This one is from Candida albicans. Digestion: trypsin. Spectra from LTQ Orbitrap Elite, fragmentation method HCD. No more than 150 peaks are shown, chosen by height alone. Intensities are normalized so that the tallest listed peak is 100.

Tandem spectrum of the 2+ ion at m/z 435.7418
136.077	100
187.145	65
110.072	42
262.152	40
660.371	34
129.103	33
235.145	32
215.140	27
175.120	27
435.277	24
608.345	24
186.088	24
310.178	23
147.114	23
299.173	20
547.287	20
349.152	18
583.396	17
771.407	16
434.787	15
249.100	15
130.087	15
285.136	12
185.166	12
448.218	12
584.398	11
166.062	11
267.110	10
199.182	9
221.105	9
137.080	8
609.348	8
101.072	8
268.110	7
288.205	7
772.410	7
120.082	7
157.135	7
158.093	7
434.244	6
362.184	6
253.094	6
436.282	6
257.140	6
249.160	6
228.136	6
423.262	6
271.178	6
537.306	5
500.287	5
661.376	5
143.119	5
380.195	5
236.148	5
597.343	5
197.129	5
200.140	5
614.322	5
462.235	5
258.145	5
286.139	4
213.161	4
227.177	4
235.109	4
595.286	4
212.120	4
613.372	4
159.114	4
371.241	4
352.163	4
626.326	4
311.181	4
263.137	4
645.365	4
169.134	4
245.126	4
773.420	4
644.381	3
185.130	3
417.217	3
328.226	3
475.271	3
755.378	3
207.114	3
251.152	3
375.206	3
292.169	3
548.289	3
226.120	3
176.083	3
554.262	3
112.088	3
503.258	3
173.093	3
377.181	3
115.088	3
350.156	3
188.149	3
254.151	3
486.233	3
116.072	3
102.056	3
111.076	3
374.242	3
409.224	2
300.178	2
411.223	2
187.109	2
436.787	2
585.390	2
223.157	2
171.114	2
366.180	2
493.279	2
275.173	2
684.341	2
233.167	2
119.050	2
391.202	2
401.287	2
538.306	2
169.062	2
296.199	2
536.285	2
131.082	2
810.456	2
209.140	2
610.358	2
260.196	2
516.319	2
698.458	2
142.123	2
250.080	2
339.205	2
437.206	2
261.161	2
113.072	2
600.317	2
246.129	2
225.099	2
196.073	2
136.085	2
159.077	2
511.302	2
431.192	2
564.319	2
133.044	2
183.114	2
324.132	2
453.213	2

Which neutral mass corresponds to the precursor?
Subtract 1.00728 from the m/z and multiply the result by 2: 869.469 Da.

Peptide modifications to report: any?
Negative.

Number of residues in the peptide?
It has 7 residues.

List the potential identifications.
  VYANLYK: 99%

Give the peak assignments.
136.077 immonium Y, 129.103 y1-H2O, 235.145 a2, 608.345 y5, 310.178 y2, 147.114 y1, 299.173 internal-ANL, 349.152 internal-YAN, 771.407 y6, 130.087 y1-NH3, 448.218 b4, 137.080 immonium Y isotope, 609.348 y5 isotope, 772.410 y6 isotope, 423.262 y3, 537.306 y4, 236.148 a2 isotope, 462.235 internal-YANL, 311.181 y2 isotope, 263.137 b2, 773.420 y6 2nd isotope, 292.169 y2-H2O, 350.156 internal-YAN isotope, 300.178 internal-ANL isotope, 391.202 internal-NLY, 538.306 y4 isotope, 431.192 b4-NH3
Another precursor seems to contribute: EHLLAIDHVQK (3+, m/z 434.91): 267.110 b2, 275.173 y2, 374.242 y3, 380.195 b3, 493.279 b4, 511.302 y4, 564.319 b5, 626.326 y5, 810.456 y7